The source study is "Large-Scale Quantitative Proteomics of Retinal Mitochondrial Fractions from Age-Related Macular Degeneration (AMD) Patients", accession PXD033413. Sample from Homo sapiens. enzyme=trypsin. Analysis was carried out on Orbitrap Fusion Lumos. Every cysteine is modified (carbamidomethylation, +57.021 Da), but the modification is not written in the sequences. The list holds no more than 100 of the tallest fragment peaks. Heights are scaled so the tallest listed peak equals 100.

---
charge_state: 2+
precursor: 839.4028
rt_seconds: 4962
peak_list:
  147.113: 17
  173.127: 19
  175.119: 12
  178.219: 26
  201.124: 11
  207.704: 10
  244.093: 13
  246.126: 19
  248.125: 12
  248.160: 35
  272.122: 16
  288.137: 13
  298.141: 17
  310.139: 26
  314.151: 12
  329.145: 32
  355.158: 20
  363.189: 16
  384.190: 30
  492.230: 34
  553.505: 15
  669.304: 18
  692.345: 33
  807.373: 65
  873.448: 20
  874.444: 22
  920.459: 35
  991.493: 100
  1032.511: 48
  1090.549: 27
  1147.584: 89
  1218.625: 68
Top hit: GDVGMAGVAIDTVEDTK, firm, 99%
Calculated monoisotopic mass: 1676.7927 Da | Precursor error: -1.0 ppm | Intensity explained: 65% | Bond coverage: 12 of 16 | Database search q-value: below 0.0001 | Source protein: Methylmalonyl-CoA mutase, mitochondrial (MMUT, P22033) | Position in protein: 155-171 | Protein's organism: Homo sapiens | Measured neutral mass: 1676.791 Da | Residues the ladder does not order: G1-V3, G7-V8, T12-V13
Matched peaks: 147.113 -> y1; 173.127 -> internal-TV-CO; 201.124 -> internal-TV; 248.160 -> y2; 272.122 -> b3; 288.137 -> internal-VGM; 329.145 -> b4; 363.189 -> y3; 492.230 -> y4; 669.304 -> b8-H2O; 692.345 -> y6; 807.373 -> y7; 920.459 -> y8; 991.493 -> y9; 1147.584 -> y11; 1218.625 -> y12